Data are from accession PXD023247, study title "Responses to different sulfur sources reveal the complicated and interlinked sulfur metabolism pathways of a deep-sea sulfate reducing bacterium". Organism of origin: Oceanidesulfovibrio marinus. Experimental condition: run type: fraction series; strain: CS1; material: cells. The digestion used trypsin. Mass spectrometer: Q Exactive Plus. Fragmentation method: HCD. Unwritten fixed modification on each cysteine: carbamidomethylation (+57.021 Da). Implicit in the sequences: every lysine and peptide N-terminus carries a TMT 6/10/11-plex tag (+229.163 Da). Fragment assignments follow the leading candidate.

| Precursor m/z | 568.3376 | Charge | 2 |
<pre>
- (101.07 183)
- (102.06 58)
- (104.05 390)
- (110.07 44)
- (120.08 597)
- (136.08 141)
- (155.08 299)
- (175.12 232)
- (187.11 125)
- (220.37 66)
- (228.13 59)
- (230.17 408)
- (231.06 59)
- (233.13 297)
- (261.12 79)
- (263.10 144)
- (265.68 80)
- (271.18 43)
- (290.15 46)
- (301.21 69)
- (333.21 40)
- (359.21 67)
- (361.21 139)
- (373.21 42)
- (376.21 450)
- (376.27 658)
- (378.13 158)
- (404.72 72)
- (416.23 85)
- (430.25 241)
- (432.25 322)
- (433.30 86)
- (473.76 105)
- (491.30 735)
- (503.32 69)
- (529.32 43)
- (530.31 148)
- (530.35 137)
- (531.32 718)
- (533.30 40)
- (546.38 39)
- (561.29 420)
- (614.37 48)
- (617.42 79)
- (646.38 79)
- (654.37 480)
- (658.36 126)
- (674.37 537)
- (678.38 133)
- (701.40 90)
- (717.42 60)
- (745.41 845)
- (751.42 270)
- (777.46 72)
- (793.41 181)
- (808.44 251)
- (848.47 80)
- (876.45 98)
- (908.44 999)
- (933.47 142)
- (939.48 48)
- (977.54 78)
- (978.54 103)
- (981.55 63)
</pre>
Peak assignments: y1 +R at 175.12, y7 at 777.46, b1 +E at 359.21, b2 +A at 430.25, b4 +IA at 614.37, b5 +S at 701.40, b6 +F at 848.47, y2-NH3 at 271.18, E immonium at 102.06, F immonium at 120.08, cleaved tag at 230.17
Hits:
1. EAIASFLR - good, 90%
Modifications: only the fixed ones
Chemical formula: C49[13C]4H87N12[15N]O14
Calculated mass: 1134.6600 Da
Cleavages seen: 6 of 7
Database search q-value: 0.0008